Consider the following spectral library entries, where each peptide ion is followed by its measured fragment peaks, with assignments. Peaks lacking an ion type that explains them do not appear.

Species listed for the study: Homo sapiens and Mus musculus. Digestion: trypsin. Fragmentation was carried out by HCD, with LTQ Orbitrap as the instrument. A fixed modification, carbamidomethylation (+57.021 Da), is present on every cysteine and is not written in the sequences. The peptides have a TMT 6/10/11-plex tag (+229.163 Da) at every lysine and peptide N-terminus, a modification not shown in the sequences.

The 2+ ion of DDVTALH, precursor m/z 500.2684
  110.071, 45% = immonium H
  156.077, 100% = y1
  185.128, 6% = internal AL
  230.170, 9% = tag ion
  251.150, 4% = y2-H2O
  269.160, 6% = y2
  345.197, 7% = b1
  460.224, 46% = b2
  531.298, 4% = a3
  559.292, 26% = b3
  632.345, 8% = a4
  642.329, 25% = b4-H2O
  660.340, 51% = b4
  703.382, 15% = a5
  713.366, 12% = b5-H2O
  731.376, 38% = b5
  816.465, 3% = a6
  844.460, 4% = b6
Confidence: 0.98

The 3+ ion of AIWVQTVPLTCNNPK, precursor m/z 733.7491
  133.043, 3% = immonium C(cam)
  159.092, 4% = immonium W
  183.149, 20% = internal PL-CO
  211.144, 13% = internal PL
  212.103, 20% = internal NP
  228.134, 3% = internal VQ
  230.170, 24% = tag ion
  262.085, 6% = internal TC
  273.212, 3% = a1
  275.080, 4% = internal CN
  294.181, 4% = internal PLT-H2O
  301.208, 15% = b1
  312.191, 7% = internal PLT
  376.277, 17% = y1
  386.298, 7% = a2
  389.123, 3% = internal CNN
  414.292, 48% = b2
  473.330, 100% = y2
  570.346, 2% = y3-NH3
  572.377, 9% = a3
  587.372, 11% = y3
  600.372, 88% = b3
  671.445, 6% = a4
  684.388, 3% = y4-NH3
  699.440, 61% = b4
  700.307, 2% = internal PLTCNN
  701.415, 9% = y4
  799.503, 4% = a5
  827.498, 30% = b5
  844.418, 3% = y5-NH3
  861.445, 10% = y5
  900.551, 4% = a6
  910.534, 32% = b6-H2O
  928.545, 18% = b6
  945.467, 4% = y6-NH3
  962.492, 10% = y6
  999.617, 2% = a7
  1009.603, 7% = b7-H2O
  1027.615, 4% = b7
  1075.575, 3% = y7
  1155.605, 6% = y8-NH3
  1172.628, 17% = y8
Confidence: 0.99

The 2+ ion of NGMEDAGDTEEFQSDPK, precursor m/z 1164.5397
  120.080, 2% = immonium F
  230.169, 45% = tag ion
  231.097, 1% = internal TE
  316.218, 4% = a1
  344.212, 11% = b1
  373.239, 2% = a2
  376.275, 16% = y1
  401.234, 10% = b2
  473.328, 100% = y2
  504.279, 7% = a3
  532.274, 8% = b3
  588.355, 1% = y3
  633.321, 4% = a4
  644.291, 1% = b4-NH3
  661.316, 9% = b4
  675.385, 2% = y4
  758.332, 1% = b5-H2O
  759.316, 4% = b5-NH3
  776.343, 28% = b5
  819.384, 1% = a6
  847.380, 5% = b6
  904.401, 3% = b7
  1001.417, 1% = b8-H2O
  1002.404, 2% = b8-NH3
  1019.428, 12% = b8
  1102.463, 2% = b9-H2O
  1120.474, 1% = b9
  1121.481, 1% = b9 isotope
  1221.522, 1% = a10
  1231.501, 1% = b10-H2O
  1249.517, 3% = b10
  1250.520, 3% = b10 isotope
  1350.563, 1% = a11
  1361.544, 1% = b11-NH3
  1378.558, 3% = b11
  1379.561, 3% = b11 isotope
  1855.746, 1% = b15
Confidence: 0.99